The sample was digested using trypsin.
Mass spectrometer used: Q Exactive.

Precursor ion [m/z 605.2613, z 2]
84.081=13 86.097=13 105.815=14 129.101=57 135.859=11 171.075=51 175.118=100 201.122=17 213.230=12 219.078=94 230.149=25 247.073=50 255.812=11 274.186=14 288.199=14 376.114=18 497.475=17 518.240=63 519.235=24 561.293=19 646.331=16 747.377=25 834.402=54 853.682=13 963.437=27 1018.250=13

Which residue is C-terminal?
Arginine (R)

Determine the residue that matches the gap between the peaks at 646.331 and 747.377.
The peaks are 101.046 apart, matching threonine (T) with residue mass 101.048.

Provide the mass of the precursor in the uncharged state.
Neutral mass = 2 × (m/z − 1.00728) = 1208.508 Da.

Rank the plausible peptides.
DMESTKPMDR
Probability correct: 99%
Not ruled out: nothing close

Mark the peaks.
Imm-K-NH3 (84.081), y1 (175.118), a2 (219.078), int(TK) (230.149), b2 (247.073), b3 (376.114), y4 (518.240), y5 (646.331), y6 (747.377), y7 (834.402)

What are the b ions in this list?
b2 and b3.

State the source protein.
Transcription-repair-coupling factor (mfd, A0A0K2GJ73), residues 618 to 627.